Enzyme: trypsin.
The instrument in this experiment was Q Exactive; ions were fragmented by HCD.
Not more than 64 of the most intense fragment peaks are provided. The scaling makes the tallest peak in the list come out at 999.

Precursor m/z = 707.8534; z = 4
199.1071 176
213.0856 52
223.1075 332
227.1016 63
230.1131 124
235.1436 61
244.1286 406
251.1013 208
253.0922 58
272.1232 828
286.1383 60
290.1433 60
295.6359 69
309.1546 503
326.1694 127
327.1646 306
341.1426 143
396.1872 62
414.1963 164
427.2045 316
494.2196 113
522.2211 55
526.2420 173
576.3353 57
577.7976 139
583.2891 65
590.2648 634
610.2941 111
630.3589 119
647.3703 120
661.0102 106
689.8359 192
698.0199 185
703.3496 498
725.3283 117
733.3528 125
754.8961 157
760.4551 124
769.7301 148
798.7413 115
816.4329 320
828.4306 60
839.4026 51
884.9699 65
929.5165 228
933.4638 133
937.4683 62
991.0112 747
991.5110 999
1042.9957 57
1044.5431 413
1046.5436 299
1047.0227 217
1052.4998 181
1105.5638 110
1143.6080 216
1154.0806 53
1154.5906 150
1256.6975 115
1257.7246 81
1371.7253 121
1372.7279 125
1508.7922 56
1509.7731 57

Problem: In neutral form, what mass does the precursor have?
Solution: 2827.384 Da [(m/z − 1.00728) × 4].

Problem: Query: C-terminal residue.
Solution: Arginine (R)

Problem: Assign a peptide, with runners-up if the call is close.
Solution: DGVYSPTQPDLFHDLVDILLYHDR
P(correct): 0.99
Other candidates: n/a

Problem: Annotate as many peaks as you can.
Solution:
y16^2 isotope 991.5110
b3 272.1232
y16^2 991.0112
y4 590.2648
int(PTQ-H2O) 309.1546
y5 703.3496
y8 1044.5431
a3 244.1286
int(YS-CO) 223.1075
y6 816.4329
y3 427.2045
int(PTQ) 327.1646
y7 929.5165
y9 1143.6080
int(YS) 251.1013
int(PT) 199.1071
int(SPTQ) 414.1963
y12^2 754.8961
y19^3 769.7301
int(QPD) 341.1426
int(PDL) 326.1694
y11 isotope 1372.7279
int(TQ) 230.1131
y11 1371.7253
int(PDLFHD) 725.3283
y20^3 798.7413
y10 1256.6975
int(PDLFH) 610.2941
y18^2 1105.5638
y16^3 661.0102
y4^2 295.6359
y14^2 884.9699
y13^2 828.4306
y2 290.1433
int(SPT) 286.1383
int(HD) 253.0922
y12 1508.7922
b5 522.2211
y19^2 1154.0806
int(PD) 213.0856

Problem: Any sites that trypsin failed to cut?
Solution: None were missed.

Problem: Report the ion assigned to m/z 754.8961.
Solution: The ion y12^2 accounts for m/z 754.8961: the last 12 residues (HDLVDILLYHDR), charge 2+.

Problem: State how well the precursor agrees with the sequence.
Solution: Taking 707.8527 as the calculated m/z, the error equals +1.0 ppm.